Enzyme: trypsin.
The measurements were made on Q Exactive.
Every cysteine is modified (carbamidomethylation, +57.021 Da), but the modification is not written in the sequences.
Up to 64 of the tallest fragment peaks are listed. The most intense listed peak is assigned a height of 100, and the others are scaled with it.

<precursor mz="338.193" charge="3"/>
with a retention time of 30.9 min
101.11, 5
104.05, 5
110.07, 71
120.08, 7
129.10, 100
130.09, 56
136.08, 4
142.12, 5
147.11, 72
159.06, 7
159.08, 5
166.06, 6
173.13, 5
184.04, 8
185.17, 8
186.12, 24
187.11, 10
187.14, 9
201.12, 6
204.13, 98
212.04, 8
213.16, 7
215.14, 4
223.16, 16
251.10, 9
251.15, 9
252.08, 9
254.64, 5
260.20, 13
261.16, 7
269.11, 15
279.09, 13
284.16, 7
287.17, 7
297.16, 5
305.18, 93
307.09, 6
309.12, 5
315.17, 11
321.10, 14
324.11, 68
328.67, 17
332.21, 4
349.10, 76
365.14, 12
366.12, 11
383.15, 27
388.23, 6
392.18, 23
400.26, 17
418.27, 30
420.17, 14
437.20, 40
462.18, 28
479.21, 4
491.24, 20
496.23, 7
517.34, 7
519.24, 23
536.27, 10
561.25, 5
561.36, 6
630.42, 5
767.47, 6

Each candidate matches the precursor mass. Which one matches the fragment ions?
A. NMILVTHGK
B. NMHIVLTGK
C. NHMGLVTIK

B
Counting the matched b and y ions gives 3 for A, 9 for B and 4 for C.

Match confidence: 0.99
Fragment ions:
- 129.10: y1-H2O
- 204.13: y2
- 305.18: y3
- 147.11: y1
- 110.07: imm(H)
- 130.09: y1-NH3
- 418.27: y4
- 383.15: b3
- 186.12: y2-H2O
- 400.26: y4-H2O
- 223.16: int(HI-CO)
- 269.11: int(MH)
- 365.14: b3-H2O
- 366.12: b3-NH3
- 187.11: y2-NH3
- 251.15: int(HI)
- 187.14: int(LT-CO)
- 185.17: int(IV-CO)
- 517.34: y5
- 496.23: b4
- 213.16: int(IV)
- 287.17: y3-H2O
- 767.47: y7
- 201.12: y4-NH3++
- 159.08: int(TG)
- 630.42: y6
- 101.11: imm(K)
- 104.05: imm(M)
- 215.14: int(LT)
- 479.21: b4-NH3